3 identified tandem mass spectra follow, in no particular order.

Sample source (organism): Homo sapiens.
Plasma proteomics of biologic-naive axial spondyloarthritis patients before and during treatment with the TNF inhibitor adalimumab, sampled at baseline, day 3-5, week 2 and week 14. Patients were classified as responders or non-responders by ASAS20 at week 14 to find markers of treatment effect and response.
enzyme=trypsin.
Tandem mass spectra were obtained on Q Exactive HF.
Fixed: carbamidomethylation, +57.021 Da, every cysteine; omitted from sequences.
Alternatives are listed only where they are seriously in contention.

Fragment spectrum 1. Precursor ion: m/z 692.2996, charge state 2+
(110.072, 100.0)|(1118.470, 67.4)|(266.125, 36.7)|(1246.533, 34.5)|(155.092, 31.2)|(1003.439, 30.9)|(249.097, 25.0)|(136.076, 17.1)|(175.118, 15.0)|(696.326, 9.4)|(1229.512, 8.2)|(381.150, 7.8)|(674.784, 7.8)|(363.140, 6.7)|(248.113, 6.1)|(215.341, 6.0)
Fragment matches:
mz,ion
175.118,y1
696.326,y6
1003.439,y9
1118.470,y10
1246.533,y11
266.125,b2
381.150,b3
1229.512,y11-NH3
248.113,b2-H2O
249.097,b2-NH3
363.140,b3-H2O
110.072,Imm-H
136.076,Imm-Y
Proposed peptide: HQDGSYSTFGER
Estimated confidence: 90%
Other possibilities: none
Chemical formula: C58H82N18O22; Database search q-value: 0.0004; Measured neutral mass: 1382.585 Da

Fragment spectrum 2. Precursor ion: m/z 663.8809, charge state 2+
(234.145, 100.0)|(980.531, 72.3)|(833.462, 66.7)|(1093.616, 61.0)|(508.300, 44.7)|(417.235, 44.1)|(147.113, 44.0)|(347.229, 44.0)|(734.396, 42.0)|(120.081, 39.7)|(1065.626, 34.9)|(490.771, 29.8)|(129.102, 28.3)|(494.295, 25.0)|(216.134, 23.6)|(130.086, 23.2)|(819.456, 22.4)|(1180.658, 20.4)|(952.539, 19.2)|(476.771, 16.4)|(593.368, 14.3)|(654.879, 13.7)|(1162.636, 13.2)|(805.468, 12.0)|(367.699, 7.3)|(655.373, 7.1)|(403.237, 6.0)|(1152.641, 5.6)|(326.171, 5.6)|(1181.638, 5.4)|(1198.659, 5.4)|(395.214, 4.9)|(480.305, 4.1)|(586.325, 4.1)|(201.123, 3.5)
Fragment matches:
mz,ion
147.113,y1
234.145,y2
347.229,y3
494.295,y4
593.368,y5
819.456,y7
395.214,b3
508.300,b4
734.396,b6
367.699,b6^2+
833.462,b7
417.235,b7^2+
980.531,b8
490.771,b8^2+
1093.616,b9
1180.658,b10
129.102,y1-H2O
130.086,y1-NH3
216.134,y2-H2O
1152.641,y10-H2O
1162.636,b10-H2O
480.305,a4
805.468,a7
952.539,a8
1065.626,a9
654.879,precursor-H2O^2+
655.373,precursor-NH3^2+
201.123,internal LS
326.171,internal PEV
586.325,internal PEVFL
120.081,Imm-F
Proposed peptide: RTHLPEVFLSK
Estimated confidence: 99%
Other possibilities: none
Chemical formula: C61H99N17O16; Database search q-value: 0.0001; Measured neutral mass: 1325.747 Da

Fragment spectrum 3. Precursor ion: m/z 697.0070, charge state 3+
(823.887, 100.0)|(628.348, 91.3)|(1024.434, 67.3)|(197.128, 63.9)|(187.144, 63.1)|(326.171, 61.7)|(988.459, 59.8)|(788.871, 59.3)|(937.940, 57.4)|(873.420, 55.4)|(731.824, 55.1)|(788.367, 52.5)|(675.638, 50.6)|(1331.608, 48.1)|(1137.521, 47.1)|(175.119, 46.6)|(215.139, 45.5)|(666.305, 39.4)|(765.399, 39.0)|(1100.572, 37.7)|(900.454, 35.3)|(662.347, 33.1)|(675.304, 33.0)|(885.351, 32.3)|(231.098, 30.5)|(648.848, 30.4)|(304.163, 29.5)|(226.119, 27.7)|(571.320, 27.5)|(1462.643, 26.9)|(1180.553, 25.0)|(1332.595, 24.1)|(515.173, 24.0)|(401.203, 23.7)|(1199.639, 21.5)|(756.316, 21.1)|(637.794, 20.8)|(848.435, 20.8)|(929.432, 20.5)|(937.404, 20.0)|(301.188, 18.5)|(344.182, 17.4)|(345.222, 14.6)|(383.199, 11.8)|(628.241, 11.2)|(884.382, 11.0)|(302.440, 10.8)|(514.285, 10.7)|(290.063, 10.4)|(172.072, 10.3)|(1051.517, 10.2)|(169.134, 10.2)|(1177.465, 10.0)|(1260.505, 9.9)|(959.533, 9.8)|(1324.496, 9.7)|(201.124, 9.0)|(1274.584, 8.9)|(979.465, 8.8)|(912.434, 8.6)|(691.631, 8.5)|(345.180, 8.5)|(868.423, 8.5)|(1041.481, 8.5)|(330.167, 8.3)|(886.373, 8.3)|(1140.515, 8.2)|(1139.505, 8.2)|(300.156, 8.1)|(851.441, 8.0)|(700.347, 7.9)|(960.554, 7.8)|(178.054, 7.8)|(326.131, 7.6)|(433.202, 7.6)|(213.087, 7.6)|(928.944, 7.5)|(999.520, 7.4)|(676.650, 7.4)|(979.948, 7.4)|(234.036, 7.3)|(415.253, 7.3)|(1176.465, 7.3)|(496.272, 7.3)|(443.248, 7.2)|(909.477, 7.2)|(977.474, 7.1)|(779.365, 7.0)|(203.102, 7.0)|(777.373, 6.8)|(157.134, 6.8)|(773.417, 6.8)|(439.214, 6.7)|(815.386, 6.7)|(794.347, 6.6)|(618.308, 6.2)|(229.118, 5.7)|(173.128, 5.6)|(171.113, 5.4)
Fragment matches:
mz,ion
175.119,y1
304.163,y2
433.202,y3
662.347,y5
777.373,y6
937.404,y7
1024.434,y8
1137.521,y9
1274.584,y10
637.794,y10^2+
1331.608,y11
666.305,y11^2+
1462.643,y12
731.824,y12^2+
788.367,y13^2+
823.887,y14^2+
873.420,y15^2+
937.940,y16^2+
988.459,y17^2+
215.139,b2
344.182,b3
443.248,b4
514.285,b5
779.365,y13-H2O^2+
928.944,y16-H2O^2+
929.432,y16-NH3^2+
979.465,y17-H2O^2+
979.948,y17-NH3^2+
197.128,b2-H2O
326.171,b3-H2O
496.272,b5-H2O
187.144,a2
415.253,a4
171.113,internal VA
173.128,internal LS-CO
201.124,internal LS
203.102,internal TE-CO
213.087,internal TE-H2O
229.118,internal EV
231.098,internal TE
300.156,internal EVA
330.167,internal TEV
401.203,internal TEVA
439.214,internal LMGH
788.871,y13^2+ iso1
Proposed peptide: ITEVALMGHLSCDTKEER
Estimated confidence: 99%
Other possibilities: none
Chemical formula: C86H145N25O31S2; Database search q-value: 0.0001; Measured neutral mass: 2087.999 Da